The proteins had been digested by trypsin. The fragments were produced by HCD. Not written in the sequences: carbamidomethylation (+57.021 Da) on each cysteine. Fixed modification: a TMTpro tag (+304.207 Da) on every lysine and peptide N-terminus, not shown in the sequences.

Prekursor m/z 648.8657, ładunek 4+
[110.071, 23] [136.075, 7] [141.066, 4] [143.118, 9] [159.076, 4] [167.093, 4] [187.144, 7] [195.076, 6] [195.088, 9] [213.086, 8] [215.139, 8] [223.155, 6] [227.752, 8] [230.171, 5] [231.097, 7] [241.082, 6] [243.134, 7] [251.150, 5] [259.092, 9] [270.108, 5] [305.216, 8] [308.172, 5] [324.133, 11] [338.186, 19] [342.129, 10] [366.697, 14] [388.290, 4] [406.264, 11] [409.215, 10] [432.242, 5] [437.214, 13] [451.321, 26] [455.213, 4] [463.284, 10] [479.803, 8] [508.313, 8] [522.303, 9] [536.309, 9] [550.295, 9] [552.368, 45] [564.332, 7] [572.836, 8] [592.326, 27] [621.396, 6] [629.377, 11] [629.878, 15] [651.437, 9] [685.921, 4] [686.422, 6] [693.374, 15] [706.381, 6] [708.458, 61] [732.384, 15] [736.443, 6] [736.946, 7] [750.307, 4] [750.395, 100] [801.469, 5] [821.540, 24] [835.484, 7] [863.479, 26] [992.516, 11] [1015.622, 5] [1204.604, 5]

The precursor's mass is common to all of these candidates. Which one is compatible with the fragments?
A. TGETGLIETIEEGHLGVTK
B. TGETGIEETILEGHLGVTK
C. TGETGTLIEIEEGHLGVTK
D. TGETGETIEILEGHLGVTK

B, which is TGETGIEETILEGHLGVTK. Matched b and y ion counts: 15 for A, 19 for B, 14 for C and 16 for D.

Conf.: 99%
Ion assignments: 110.071 (Imm-H); 141.066 (TG-H2O internal); 159.076 (TG internal); 167.093 (GH-CO internal); 187.144 (TI-CO internal); 195.088 (GH internal); 213.086 (ET-H2O internal); 215.139 (TI internal); 223.155 (HL-CO internal); 231.097 (ET internal); 241.082 (EE-H2O internal); 243.134 (IE internal); 251.150 (HL internal); 259.092 (EE internal); 305.216 (intact tag); 308.172 (GHL internal); 324.133 (EGH internal); 406.264 (b(1)); 437.214 (LEGH internal); 451.321 (y(1)); 463.284 (b(2)); 479.803 (y(6)++); 508.313 (y(7)++); 552.368 (y(2)); 564.332 (a(3)); 572.836 (y(8)++); 592.326 (b(3)); 629.377 (y(9)++); 629.878 (y(9)++ isotope); 651.437 (y(3)); 685.921 (y(10)++); 686.422 (y(10)++ isotope); 693.374 (b(4)); 708.458 (y(4)); 732.384 (b(5)-H2O); 736.443 (y(11)++); 736.946 (y(11)++ isotope); 750.395 (b(5)); 821.540 (y(5)); 835.484 (a(6)); 863.479 (b(6)); 992.516 (b(7)); 1015.622 (y(7)); 1204.604 (b(9)-H2O)